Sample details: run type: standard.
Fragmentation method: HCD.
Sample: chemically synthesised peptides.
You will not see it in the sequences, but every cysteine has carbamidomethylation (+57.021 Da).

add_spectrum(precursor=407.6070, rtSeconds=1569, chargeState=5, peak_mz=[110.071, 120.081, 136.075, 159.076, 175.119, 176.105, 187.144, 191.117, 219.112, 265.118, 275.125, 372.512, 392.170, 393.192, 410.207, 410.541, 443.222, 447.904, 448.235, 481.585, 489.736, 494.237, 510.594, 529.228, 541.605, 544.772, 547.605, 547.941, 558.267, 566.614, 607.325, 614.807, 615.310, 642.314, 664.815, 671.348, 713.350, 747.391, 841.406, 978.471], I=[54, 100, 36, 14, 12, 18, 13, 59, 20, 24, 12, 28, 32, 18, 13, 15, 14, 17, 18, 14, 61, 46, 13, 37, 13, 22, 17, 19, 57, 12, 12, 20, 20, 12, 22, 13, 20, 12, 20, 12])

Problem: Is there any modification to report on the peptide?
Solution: No, none to report.

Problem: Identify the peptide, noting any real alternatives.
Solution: AFTGQSTLIHHQAIHGCR
Conf.: 99%

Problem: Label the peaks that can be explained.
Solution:
110.071,immonium H
120.081,immonium F
159.076,TG internal
175.119,y1+
191.117,a2+
219.112,b2+
265.118,y4++
275.125,HH internal
372.512,y9+++
392.170,y3+
410.207,y10+++
410.541,y10+++ 13C
447.904,y11+++
448.235,y11+++ 13C
481.585,y12+++
489.736,y8++
510.594,y13+++
529.228,y4+
558.267,y9++
614.807,y10++
615.310,y10++ 13C
642.314,y5+
671.348,y11++
713.350,y6+
841.406,y7+
978.471,y8+

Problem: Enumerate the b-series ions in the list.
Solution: b2.

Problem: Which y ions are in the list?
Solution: y1, y3, y4, y5, y6, y7, y8, y9, y10, y11, y12 and y13.

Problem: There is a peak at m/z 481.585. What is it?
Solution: The peak at m/z 481.585 belongs to y12+++, i.e. the last 12 residues (TLIHHQAIHGCR), charge 3+.